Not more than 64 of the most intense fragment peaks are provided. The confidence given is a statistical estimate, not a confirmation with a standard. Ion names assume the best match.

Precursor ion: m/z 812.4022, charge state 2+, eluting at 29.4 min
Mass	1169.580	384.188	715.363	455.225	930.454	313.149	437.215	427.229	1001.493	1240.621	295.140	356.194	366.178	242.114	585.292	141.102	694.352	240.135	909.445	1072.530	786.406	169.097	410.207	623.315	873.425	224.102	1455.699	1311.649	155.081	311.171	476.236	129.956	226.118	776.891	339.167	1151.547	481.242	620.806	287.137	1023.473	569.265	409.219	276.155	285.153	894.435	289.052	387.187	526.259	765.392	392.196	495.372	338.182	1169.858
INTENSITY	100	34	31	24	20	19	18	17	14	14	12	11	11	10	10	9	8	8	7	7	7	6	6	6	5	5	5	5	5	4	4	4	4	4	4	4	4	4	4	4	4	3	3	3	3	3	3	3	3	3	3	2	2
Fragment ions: a2 (141.102); PG internal (155.081); b2 (169.097); PGS-18 internal (224.102); b3 (226.118); AAP internal (240.135); PGS internal (242.114); y2 (276.155); a4 (285.153); GSAA internal (287.137); b4-18 (295.140); AAPA internal (311.171); b4 (313.149); a5 (356.194); b5-18 (366.178); b5 (384.188); y3-18 (387.187); a6 (427.229); y9(2+) (437.215); b6 (455.225); y4 (476.236); PGSAAP internal (481.242); y13(2+) (585.292); y14(2+) (620.806); b8 (623.315); b9 (694.352); y7 (715.363); y18(2+) (776.891); y8 (786.406); y9 (873.425); b12 (909.445); y10 (930.454); y11 (1001.493); y12 (1072.530); y13 (1169.580); y14 (1240.621); y15 (1311.649); y17 (1455.699)
Candidate: APGSAAPAAGSAPAAAEEK
Match confidence: 99%
Other contenders: none in contention
PTMs: none
Calculated mass: 1622.7900 Da
Mass error: -0.1 ppm
Explained intensity: 90%
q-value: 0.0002
Source protein: Large ribosomal subunit protein P2 (RPLP2, P05387)
Neutral mass: 1622.790 Da
Termini: one end was not made by the enzyme
Residues the ladder does not order: P13-A15, A16-E17, E18-K19

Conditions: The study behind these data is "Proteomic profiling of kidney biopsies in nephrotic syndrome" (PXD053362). Sample from Homo sapiens. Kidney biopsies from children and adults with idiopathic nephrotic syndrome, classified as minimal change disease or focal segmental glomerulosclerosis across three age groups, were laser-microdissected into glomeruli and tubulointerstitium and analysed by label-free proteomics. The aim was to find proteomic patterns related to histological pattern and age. Digestion: trypsin. Acquisition details: instrument Orbitrap Exploris 480, fragmentation HCD.